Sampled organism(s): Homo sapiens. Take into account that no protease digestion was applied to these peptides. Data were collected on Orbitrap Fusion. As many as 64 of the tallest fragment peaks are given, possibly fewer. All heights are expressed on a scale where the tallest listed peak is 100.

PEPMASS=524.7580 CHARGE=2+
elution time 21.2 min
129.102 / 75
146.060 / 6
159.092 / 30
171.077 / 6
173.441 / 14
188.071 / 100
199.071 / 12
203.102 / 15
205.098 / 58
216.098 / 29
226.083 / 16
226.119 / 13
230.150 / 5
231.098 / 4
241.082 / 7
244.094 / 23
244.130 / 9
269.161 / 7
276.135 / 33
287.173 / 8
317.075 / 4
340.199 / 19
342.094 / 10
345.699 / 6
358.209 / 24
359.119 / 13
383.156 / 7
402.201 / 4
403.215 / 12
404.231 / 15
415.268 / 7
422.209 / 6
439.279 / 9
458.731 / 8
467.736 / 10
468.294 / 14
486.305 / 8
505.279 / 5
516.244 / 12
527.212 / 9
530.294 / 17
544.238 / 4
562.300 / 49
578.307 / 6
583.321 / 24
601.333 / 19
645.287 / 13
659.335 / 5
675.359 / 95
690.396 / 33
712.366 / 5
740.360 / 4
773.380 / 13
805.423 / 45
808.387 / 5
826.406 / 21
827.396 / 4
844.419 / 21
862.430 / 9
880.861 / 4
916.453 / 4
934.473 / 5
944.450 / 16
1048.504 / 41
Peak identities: y1+ +W 205.098, y2+ +A 276.135, y3+ +K 404.231, y4+ +T 505.279, y5+ +G 562.300, y6+ +K 690.396, y6++ 345.699, y7+ +D 805.423, y7++ 403.215, y8+ +E 934.473, y8++ 467.736, b2+ +NE 244.094, b3+ +D 359.119, b5+ +KG 544.238, b6+ +T 645.287, b7+ +K 773.380, b8+ +A 844.419, y8-H2O+ 916.453, y8-H2O++ 458.731, b2-H2O+ 226.083, b3-NH3+ 342.094, b5-NH3+ 527.212, b8-H2O+ 826.406, b8-NH3+ 827.396, a2+ 216.098, parent-NH3++ 516.244, parent+ 1048.504, TK internal 230.150, DK internal 244.130, KGT-H2O internal 269.161, KGT internal 287.173, GTKA internal 358.209, DKGT internal 402.201, KGTK internal 415.268, W immonium 159.092
Suggested sequence: NEDKGTKAW
Posterior probability: 99%
Mods: none; Monoisotopic mass: 1047.4985 Da; Precursor mass error: +2.8 ppm; Explained intensity: 53%; Protein's organism: Homo sapiens; Order not fixed by the main ion series: none